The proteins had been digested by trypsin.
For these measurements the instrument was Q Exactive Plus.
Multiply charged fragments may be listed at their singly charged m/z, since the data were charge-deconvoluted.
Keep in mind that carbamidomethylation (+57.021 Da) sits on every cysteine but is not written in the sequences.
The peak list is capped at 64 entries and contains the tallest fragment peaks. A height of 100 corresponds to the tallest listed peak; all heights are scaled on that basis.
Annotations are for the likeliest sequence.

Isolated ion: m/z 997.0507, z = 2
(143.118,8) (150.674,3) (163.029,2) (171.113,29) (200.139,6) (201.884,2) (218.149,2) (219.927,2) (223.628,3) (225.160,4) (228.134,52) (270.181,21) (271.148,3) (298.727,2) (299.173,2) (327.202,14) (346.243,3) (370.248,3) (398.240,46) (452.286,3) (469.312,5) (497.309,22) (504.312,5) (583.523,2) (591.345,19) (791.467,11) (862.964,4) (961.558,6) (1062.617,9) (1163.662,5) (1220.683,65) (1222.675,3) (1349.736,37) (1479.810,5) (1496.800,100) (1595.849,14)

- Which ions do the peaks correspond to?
  218.149: y2
346.243: y3
504.312: y5
591.345: y6
791.467: y8
961.558: y10
1062.617: y11
1163.662: y12
1220.683: y13
1349.736: y14
1496.800: y15
1595.849: y16
171.113: b2
270.181: b3
398.240: b4
497.309: b5
200.139: y2-18
143.118: a2
469.312: a5
228.134: VQ internal
327.202: VVQ internal

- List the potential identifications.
  1) AVVQVFEGTTGLTVSGTKAK (0.99)

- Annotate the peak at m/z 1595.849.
  For m/z 1595.849, the assignment is y16: the last 16 residues (VFEGTTGLTVSGTKAK), charge 1+.

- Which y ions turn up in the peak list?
  y2, y3, y5, y6, y8, y10, y11, y12, y13, y14, y15 and y16.